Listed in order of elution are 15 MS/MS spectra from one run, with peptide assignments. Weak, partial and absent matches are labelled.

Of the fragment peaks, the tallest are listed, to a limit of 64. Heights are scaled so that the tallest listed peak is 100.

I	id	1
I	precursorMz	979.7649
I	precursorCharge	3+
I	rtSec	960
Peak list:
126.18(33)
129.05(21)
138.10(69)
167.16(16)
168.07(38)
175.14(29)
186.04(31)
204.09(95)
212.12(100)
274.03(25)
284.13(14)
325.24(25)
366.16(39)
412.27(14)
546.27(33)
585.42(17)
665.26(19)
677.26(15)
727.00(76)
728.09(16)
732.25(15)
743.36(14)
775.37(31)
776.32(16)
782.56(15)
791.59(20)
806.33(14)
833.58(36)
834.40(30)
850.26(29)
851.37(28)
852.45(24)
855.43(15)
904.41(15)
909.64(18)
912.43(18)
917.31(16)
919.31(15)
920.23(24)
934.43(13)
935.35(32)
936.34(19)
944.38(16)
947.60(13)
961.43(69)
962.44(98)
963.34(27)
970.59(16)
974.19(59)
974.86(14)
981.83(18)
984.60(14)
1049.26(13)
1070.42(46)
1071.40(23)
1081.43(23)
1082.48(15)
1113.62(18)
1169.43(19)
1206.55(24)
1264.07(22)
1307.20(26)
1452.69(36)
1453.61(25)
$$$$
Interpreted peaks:
212.12 → b2+
727.00 → y13++
1070.42 → y9+
1452.69 → y13+
546.27 → y4+
775.37 → y6+
175.14 → y1+
1307.20 → y23++
1453.61 → y13+ M+1
325.24 → b3+
920.23 → y16++
1206.55 → y21++
1081.43 → b10-H2O+
1071.40 → y9+ M+1
791.59 → y14++
912.43 → y7+
909.64 → y24+++
1113.62 → y19++
585.42 → y10++
776.32 → y6+ M+1
855.43 → y15++
743.36 → b13++
984.60 → y17++
412.27 → b4+
934.43 → b17++
947.60 → y25+++
1049.26 → y18++
Putative peptide: PNISNGEEEEEKEPGEVGTHNDNQER
Assignment confidence: firm
PTMs: none
Intensity explained: 40%
Residues the ladder does not order: G6-E7, P14-E16, G18-T19, N21-D22, N23-E25

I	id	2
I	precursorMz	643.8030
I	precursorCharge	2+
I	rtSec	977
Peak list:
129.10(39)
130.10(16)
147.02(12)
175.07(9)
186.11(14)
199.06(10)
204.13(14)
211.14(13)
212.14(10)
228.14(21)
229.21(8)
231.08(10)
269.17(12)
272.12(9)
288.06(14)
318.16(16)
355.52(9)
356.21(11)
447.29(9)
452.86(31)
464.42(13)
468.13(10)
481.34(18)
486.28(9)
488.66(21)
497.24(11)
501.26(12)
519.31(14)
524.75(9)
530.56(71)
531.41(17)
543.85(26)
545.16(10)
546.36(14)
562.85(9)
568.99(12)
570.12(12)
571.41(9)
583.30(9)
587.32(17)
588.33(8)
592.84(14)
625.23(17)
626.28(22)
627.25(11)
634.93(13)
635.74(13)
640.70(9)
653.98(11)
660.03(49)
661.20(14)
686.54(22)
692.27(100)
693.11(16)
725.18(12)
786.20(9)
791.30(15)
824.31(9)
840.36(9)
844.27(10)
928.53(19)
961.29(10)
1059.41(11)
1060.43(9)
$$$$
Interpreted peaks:
530.56 → y9++
129.10 → y1-H2O+
228.14 → b2+
928.53 → y8+
587.32 → y10++
318.16 → y3+
791.30 → y7+
186.11 → y2-H2O+
204.13 → y2+
546.36 → y5+
634.93 → p-H2O++
211.14 → b2-NH3+
147.02 → y1+
1059.41 → y9+
468.13 → a4+
447.29 → y4+
840.36 → b7+
1060.43 → y9+ M+1
Putative peptide: LNMHMNVQ(deam)NGK
Assignment confidence: fair
Not ruled out: LNMHMNVQN(deam)GK [speculative]

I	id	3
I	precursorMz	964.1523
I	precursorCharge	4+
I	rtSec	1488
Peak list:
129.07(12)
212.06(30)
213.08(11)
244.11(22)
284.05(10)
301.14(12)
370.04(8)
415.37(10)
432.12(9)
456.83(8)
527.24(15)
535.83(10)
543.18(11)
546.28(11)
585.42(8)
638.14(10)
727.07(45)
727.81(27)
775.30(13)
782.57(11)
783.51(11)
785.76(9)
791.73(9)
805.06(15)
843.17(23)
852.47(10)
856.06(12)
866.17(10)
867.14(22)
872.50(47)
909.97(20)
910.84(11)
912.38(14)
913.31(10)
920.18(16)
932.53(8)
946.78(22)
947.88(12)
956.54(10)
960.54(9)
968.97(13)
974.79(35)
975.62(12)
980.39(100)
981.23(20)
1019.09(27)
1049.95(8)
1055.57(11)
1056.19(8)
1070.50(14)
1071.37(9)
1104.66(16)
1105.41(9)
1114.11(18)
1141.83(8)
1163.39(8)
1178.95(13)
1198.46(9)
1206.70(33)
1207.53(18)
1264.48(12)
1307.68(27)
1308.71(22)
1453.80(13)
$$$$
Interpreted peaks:
980.39 → y26+++
872.50 → y23+++
727.07 → y13++
1206.70 → y21++
1307.68 → y23++
843.17 → y22+++
244.11 → b2+
909.97 → y24+++
1104.66 → y29+++ or y19-H2O++
920.18 → y16++
912.38 → y7+
1070.50 → y9+
775.30 → y6+
301.14 → b3+
1264.48 → y22++
546.28 → y4+
543.18 → b5+
913.31 → y7+ M+1
284.05 → b3-NH3+
535.83 → y9++
432.12 → y3+
1071.37 → y9+ M+1
585.42 → y10++
456.83 → y7++
Putative peptide: DQGNQEQ(deam)DPNISN(deam)GEEEEEKEPGEVGTHNDNQER
Assignment confidence: speculative
Not ruled out: DQGNQEQDPN(deam)ISN(deam)GEEEEEKEPGEVGTHNDNQER [speculative]; DQGNQEQDPNISN(deam)GEEEEEKEPGEVGTHN(deam)DNQER [speculative]; DQGNQEQDPNISNGEEEEEKEPGEVGTHN(deam)DNQER picked at isotope +1 [speculative]

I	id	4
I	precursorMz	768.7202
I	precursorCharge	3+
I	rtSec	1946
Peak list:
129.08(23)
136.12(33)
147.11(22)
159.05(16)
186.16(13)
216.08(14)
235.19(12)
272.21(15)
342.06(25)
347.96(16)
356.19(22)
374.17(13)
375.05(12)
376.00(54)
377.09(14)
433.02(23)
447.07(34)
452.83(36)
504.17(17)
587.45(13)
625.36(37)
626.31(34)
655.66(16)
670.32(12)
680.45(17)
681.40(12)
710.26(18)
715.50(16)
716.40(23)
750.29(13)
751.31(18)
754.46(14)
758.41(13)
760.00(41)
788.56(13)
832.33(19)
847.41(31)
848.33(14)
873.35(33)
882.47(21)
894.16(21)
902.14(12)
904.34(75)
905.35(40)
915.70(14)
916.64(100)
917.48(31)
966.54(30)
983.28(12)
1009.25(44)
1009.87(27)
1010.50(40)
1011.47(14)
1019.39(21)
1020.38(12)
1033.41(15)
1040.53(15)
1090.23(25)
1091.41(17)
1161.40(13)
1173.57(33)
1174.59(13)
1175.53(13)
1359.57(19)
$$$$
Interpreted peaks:
916.64 → y16++
1009.25 → y18++
625.36 → y6+
136.12 → imm(Y)
873.35 → y15++
1173.57 → y10+
356.19 → b4-H2O+
882.47 → y8+
1359.57 → y11+
680.45 → y11++
272.21 → y2+
1174.59 → y10+ M+1
374.17 → b4+
587.45 → y10++
Putative peptide: ASQSVSSNLAWYQQ(deam)KPGQAPR
Assignment confidence: tentative
Not ruled out: ASQSVSSNLAWYQQKPGQ(deam)APR [tentative]

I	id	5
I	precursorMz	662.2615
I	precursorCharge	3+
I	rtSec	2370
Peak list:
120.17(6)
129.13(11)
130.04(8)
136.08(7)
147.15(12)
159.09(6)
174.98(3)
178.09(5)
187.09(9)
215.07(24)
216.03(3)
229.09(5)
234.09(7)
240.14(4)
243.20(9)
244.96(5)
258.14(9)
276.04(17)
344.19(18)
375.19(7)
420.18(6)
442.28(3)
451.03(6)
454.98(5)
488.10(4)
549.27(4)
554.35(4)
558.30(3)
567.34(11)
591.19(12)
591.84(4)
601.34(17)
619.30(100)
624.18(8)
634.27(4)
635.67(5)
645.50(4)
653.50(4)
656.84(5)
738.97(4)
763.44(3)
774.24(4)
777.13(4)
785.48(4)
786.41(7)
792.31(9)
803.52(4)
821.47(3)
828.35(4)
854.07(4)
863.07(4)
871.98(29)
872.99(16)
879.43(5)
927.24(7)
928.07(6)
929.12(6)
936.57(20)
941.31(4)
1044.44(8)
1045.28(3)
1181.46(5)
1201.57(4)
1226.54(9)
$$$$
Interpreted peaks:
871.98 → y15++
215.07 → a2+
936.57 → y16++
147.15 → y1+
591.19 → y10++
129.13 → y1-H2O+
567.34 → y4+
243.20 → b2+
1044.44 → y9+ or b9+
234.09 → y2+
420.18 → y3+
159.09 → imm(W)
120.17 → imm(F)
656.84 → y11++
1181.46 → y10+
549.27 → y4-H2O+
Putative peptide: IEGDEEMHCSDDGFWSK
Assignment confidence: firm
PTMs: none
Intensity explained: 31%
Residues the ladder does not order: G3-E6, H8-G13

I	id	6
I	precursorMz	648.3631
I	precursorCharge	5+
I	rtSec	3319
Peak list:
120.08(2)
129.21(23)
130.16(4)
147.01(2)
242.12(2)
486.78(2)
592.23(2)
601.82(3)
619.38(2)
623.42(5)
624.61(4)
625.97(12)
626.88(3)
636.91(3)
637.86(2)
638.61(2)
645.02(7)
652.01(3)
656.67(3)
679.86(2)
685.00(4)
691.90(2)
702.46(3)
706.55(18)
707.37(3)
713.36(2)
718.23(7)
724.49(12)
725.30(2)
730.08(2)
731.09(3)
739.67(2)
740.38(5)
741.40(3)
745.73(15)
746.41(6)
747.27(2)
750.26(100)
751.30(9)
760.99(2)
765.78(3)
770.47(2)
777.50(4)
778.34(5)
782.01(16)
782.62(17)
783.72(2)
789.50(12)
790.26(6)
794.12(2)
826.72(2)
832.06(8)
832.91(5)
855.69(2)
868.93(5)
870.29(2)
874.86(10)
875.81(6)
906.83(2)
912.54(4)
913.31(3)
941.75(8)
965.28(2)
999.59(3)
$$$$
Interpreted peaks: none made
Putative peptide: unassigned

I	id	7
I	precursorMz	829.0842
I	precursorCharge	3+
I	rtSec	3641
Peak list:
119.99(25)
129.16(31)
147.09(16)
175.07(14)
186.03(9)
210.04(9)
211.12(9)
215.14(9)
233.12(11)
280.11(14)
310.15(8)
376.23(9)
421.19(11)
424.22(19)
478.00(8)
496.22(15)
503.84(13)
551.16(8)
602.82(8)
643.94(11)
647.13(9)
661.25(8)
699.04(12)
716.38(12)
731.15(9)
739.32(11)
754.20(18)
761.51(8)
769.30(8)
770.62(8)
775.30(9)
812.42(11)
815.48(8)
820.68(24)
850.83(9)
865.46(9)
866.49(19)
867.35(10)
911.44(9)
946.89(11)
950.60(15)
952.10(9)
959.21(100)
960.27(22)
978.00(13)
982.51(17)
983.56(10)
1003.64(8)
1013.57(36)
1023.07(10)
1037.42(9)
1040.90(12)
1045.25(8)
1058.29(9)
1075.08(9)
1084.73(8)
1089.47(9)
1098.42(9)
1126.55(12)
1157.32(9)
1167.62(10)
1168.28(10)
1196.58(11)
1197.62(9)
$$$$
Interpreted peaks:
959.21 → b9+
119.99 → imm(F)
820.68 → y14++
960.27 → b9+ M+1
866.49 → b16++
754.20 → y6+
982.51 → b18-H2O++
175.07 → y1+
978.00 → y17++
1040.90 → b19++
731.15 → b7+
1098.42 → b20++
186.03 → a2+
1089.47 → b20-H2O++
661.25 → b18+++
Putative peptide: GRGMELSDLIVFN(deam)GKLYSVDDR
Assignment confidence: good
PTMs: deamidation on N13
Intensity explained: 36%
Residues the ladder does not order: G1-E5, L6-S7, I10-L16, Y17-S18

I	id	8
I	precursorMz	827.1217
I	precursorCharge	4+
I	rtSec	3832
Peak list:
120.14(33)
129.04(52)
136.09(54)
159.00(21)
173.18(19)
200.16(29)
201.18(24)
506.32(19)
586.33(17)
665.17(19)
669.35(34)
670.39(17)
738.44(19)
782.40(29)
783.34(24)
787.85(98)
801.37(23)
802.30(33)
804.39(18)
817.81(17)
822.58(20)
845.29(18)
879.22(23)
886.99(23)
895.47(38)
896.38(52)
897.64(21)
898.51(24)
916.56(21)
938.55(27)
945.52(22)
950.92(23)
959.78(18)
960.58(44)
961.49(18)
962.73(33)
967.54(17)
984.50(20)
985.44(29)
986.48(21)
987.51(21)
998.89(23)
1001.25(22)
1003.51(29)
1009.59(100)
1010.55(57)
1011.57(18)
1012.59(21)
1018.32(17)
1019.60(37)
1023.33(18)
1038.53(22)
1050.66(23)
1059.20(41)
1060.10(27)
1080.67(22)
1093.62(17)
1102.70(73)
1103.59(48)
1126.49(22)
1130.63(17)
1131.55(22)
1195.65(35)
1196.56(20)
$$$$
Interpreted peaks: none made
Putative peptide: no reliable match

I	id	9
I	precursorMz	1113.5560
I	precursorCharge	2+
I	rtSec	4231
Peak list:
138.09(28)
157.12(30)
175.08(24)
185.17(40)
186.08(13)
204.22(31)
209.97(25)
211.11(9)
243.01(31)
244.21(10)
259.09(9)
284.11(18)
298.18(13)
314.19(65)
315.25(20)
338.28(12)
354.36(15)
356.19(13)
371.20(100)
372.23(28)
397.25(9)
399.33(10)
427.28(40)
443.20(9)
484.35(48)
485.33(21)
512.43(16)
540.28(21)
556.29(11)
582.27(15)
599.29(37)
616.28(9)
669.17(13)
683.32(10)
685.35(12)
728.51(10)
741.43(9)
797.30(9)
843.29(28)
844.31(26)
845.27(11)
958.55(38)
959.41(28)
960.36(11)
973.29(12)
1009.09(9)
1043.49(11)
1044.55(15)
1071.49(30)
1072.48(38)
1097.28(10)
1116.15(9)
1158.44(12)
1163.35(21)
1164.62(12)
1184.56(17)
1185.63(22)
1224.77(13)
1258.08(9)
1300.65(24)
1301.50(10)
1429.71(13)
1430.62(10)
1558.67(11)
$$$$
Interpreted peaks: none made
Putative peptide: no peptide assigned

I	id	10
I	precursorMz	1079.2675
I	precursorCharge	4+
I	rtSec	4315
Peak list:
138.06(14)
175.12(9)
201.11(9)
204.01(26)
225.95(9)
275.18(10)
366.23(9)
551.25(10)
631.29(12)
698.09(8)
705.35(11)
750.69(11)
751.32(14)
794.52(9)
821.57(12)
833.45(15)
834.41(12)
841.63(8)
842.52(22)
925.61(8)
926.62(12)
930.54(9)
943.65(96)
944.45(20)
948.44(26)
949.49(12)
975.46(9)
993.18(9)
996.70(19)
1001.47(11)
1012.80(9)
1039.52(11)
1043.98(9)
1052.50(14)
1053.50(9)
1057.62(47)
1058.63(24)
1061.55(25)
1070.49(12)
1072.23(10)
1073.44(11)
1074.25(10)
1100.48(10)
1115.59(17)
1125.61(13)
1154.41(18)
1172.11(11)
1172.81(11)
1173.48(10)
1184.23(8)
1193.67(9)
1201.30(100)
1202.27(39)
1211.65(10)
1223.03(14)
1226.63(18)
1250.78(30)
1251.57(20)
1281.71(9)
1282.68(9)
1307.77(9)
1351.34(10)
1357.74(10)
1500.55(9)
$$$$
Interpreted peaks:
1201.30 → y21++
943.65 → y16++
1057.62 → y18++
1250.78 → y22++
948.44 → y8+
1061.55 → y9+
1154.41 → b10+
833.45 → y7+
949.49 → y8+ M+1
631.29 → y5+
1039.52 → b9+
1172.81 → y20++
1357.74 → y12-NH3+
1211.65 → b11+
1100.48 → b20++
1500.55 → b13+
175.12 → y1+
201.11 → b2-H2O+
Putative peptide: MSDEIVHNLDGC(cam)EISLVGDDLDPERESLLLDTTSLQQR picked at isotope +1
Assignment confidence: tentative

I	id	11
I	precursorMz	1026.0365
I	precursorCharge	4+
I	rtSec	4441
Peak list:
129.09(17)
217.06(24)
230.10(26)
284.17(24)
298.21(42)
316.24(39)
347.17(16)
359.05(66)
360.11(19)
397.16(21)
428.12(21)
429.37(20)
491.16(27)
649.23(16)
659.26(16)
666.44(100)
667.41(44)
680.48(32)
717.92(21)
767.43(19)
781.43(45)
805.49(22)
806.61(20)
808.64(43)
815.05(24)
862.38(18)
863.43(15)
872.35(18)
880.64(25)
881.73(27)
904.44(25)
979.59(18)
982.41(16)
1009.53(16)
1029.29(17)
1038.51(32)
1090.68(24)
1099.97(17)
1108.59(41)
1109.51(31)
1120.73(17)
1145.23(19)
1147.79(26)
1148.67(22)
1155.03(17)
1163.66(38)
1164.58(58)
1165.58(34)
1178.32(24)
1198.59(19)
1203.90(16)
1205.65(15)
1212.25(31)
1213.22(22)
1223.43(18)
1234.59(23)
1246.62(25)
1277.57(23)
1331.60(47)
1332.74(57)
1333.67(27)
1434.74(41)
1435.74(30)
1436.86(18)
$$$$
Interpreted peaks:
666.44 → y13++
1331.60 → y13+
298.21 → b3-H2O+
1108.59 → b10+
1434.74 → y14+
316.24 → b3+
1109.51 → b10+ M+1
1212.25 → b22-H2O++
1435.74 → y14+ M+1
881.73 → b16++
1147.79 → y11+
904.44 → y8+
880.64 → b8+
217.06 → b2+
1090.68 → y10+ or b10-H2O+
1234.59 → y12+
1277.57 → b23++
805.49 → y7+
1148.67 → y11+ M+1
717.92 → y14++
429.37 → b4+
767.43 → b7+
979.59 → b9+
129.09 → y1-H2O+
1099.97 → b31+++
1120.73 → b20++
347.17 → y3+
1205.65 → b11+
Putative peptide: DTVIKPLLVEPEGLEKETTFNSLLCPSGGEVSEELSLK
Assignment confidence: firm
PTMs: none
Intensity explained: 45%
Residues the ladder does not order: D1-T2, K5-L7, E12-K16, E17-F20, N21-L23, G28-E30, S32-L35, S36-K38

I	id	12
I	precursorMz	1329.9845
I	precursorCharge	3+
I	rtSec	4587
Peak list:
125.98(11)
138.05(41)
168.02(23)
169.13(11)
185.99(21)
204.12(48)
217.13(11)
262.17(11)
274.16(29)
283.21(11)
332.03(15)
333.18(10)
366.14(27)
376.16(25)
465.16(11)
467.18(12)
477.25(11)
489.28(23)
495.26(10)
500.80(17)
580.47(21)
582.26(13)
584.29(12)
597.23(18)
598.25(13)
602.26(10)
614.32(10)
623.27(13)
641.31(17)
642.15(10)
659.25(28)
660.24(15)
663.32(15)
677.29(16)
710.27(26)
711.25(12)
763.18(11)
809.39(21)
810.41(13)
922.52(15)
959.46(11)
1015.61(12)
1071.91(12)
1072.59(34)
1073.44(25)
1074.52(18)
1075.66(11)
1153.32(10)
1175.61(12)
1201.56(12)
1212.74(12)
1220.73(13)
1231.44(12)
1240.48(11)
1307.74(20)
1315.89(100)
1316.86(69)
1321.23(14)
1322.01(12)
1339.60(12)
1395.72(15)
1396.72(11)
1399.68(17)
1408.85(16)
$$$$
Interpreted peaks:
1315.89 → y24++
204.12 → a3+
1072.59 → y9+
659.25 → b8-H2O+
1073.44 → y9+ M+1
376.16 → y3+
489.28 → y4+
677.29 → b8+
1395.72 → y12+
1201.56 → y10+
1339.60 → b14-H2O+
262.17 → y2+
1240.48 → b13-H2O+
1396.72 → y12+ M+1
602.26 → y5+
Putative peptide: SSGTGQ(deam)GTPFSYSVPGQAN(deam)EIVLLEAGHEPMELLINDK
Assignment confidence: speculative
Not ruled out: SSGTGQ(deam)GTPFSYSVPGQ(deam)ANEIVLLEAGHEPMELLINDK [speculative]; SSGTGQGTPFSYSVPGQAN(deam)EIVLLEAGHEPMELLINDK picked at isotope +1 [speculative]

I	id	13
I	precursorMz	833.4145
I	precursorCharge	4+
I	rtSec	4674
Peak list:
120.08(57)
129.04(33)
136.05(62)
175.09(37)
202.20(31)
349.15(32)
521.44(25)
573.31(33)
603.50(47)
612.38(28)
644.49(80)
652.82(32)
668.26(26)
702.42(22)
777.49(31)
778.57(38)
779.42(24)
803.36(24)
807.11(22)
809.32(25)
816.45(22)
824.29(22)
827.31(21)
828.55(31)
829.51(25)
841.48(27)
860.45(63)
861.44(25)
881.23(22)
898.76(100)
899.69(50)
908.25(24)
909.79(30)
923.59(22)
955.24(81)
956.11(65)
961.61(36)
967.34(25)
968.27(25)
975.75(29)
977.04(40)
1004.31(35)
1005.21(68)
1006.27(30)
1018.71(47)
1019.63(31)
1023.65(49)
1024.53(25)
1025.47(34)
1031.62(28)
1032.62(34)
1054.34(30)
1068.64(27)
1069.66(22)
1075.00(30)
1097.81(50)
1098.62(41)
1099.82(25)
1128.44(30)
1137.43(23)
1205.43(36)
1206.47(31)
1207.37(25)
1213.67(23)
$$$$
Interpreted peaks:
898.76 → y15++
1005.21 → y17++
860.45 → b7+
136.05 → imm(Y)
1023.65 → b8+
175.09 → y1+
573.31 → y5+
129.04 → a1+
777.49 → y13++
612.38 → b10++
1068.64 → y9+
841.48 → y14++
1024.53 → b8+ M+1
861.44 → b7+ M+1
1069.66 → y9+ M+1
816.45 → b14-H2O++
Putative peptide: RMPC(cam)AEDYLSVVLN(deam)QLC(cam)VLHEKTPVSDR
Assignment confidence: speculative
Not ruled out: RMPC(cam)AEDYLSVVLNQ(deam)LC(cam)VLHEKTPVSDR [speculative]; RMPC(cam)AEDYLSVVLNQLC(cam)VLHEKTPVSDR picked at isotope +1 [speculative]

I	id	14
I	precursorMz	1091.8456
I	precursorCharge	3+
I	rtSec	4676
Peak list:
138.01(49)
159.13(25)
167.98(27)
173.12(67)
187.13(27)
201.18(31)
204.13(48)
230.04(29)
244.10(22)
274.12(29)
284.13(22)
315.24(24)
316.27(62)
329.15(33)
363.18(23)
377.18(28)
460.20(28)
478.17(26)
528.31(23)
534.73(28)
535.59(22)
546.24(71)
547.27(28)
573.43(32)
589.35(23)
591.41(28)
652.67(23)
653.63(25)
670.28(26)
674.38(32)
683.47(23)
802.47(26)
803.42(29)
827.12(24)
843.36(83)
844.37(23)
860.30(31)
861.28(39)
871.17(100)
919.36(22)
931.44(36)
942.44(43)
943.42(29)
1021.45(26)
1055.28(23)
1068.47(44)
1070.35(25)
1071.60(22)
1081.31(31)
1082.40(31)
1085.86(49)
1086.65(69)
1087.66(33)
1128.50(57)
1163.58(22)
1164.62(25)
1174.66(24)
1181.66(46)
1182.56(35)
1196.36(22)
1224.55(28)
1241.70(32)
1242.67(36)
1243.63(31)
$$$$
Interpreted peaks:
871.17 → y16++
843.36 → y8+
546.24 → y5+
173.12 → a2+
316.27 → b3+
1128.50 → y10+
1085.86 → p-H2O+++
942.44 → y9+
931.44 → b17++
1241.70 → y11+
201.18 → b2+
943.42 → y9+ M+1
547.27 → y5+ M+1
1224.55 → y11-NH3+
1021.45 → y19++
159.13 → imm(W)
528.31 → y5-H2O+
652.67 → y18+++
844.37 → y8+ M+1
683.47 → y6+
Putative peptide: SLDFNTLVDNISVDPETGDLWVGCHPNGMK
Assignment confidence: good
PTMs: none
Intensity explained: 39%
Residues the ladder does not order: S1-L2, F4-I11, V13-D14, P15-T17, G18-D19, G23-C24, P26-K30

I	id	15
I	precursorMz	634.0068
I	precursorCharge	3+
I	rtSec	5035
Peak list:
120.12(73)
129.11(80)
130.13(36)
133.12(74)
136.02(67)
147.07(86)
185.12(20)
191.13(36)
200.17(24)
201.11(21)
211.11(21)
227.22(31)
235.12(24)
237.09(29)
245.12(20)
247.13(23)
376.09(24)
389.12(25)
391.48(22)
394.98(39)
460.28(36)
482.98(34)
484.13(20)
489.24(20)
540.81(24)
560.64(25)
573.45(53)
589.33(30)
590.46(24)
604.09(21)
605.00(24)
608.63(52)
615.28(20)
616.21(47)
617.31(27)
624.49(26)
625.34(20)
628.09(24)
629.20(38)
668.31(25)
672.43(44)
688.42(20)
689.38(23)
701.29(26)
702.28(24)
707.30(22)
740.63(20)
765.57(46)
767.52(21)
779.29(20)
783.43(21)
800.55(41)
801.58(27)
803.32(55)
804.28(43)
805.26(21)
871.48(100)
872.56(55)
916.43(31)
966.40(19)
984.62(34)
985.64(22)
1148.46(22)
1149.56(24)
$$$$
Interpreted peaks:
871.48 → y8+
147.07 → y1+
129.11 → y1-H2O+
803.32 → b7+
872.56 → y8+ M+1
573.45 → y5+
672.43 → y6+
800.55 → y7+
460.28 → y4+
984.62 → y9+
916.43 → b8+
801.58 → y7+ M+1
389.12 → y3+
628.09 → p-H2O+++
376.09 → b3+
247.13 → b2+
985.64 → y9+ M+1
783.43 → y7-NH3+
615.28 → b11++
489.24 → b4+
245.12 → b4++
Putative peptide: MDQ(deam)LEGQLLAQVLALEK
Assignment confidence: good
PTMs: deamidation on Q3
Intensity explained: 39%
Residues the ladder does not order: M1-D2, E5-Q7, L15-E16

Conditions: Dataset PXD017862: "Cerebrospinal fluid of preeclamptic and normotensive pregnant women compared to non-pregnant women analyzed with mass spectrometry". Source organism: Homo sapiens. CSF (1 mL) taken before anesthetic administration, centrifuged within one hour, stored at -80 °C; label-free LC-MS/MS on an Orbitrap Fusion Lumos. The sample: material: cerebrospinal fluid; clinical group: non-pregnant. Protease used: trypsin. Spectra were acquired by HCD fragmentation; the instrument was Orbitrap Fusion Lumos. Fragment masses are of low resolution, good to about 0.5 m/z.